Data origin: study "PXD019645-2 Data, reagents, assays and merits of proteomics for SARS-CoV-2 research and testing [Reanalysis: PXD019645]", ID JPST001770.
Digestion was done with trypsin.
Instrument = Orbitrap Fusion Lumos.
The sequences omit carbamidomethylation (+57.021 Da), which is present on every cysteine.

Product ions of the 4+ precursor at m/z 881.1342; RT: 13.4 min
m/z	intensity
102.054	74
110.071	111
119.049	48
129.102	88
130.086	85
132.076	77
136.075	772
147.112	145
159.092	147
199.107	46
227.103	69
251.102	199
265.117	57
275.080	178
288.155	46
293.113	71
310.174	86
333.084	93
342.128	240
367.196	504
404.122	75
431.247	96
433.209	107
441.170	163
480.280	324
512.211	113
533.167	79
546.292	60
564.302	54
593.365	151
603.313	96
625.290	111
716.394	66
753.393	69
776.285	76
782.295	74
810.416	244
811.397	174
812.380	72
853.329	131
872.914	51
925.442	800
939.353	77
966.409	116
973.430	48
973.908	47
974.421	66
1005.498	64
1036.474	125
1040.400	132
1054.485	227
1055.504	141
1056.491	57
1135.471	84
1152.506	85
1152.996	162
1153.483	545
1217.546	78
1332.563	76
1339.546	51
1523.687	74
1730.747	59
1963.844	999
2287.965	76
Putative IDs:
#1 NCEEKDYTIWLAHSTDPEDYEDGCILGYK: high
Modifications: only the fixed ones
Molecular formula: C153H221N37O55S2
Mass error: +0.1 ppm
Intensity explained: 78%
Bond coverage: 21 of 28
Measured neutral mass: 3520.508 Da
Order taken from the database: N1-C2, K5-D6, L11-A12, H13-D16, P17-E18
Ions assigned: {"147.112": "y1", "310.174": "y2", "367.196": "y3", "480.280": "y4", "593.365": "y5", "753.393": "y6", "810.416": "y7", "925.442": "y8", "1054.485": "y9", "1217.546": "y10", "1332.563": "y11", "275.080": "b2", "404.122": "b3", "533.167": "b4", "776.285": "b6", "939.353": "b7", "1040.400": "b8", "1153.483": "b9", "1339.546": "b10", "1523.687": "b12", "1963.844": "b16", "1152.996": "b19 2+", "129.102": "y1-H2O", "130.086": "y1-NH3", "1036.474": "y9-H2O", "1135.471": "b9-H2O", "1730.747": "b14-NH3", "973.430": "b16-H2O 2+", "973.908": "b16-NH3 2+", "199.107": "PE-CO internal", "227.103": "PE internal", "265.117": "YT internal", "293.113": "YE internal", "333.084": "DGC internal", "342.128": "DPE internal", "441.170": "HSTD internal", "102.054": "imm. E", "110.071": "imm. H", "136.075": "imm. Y", "159.092": "imm. W"}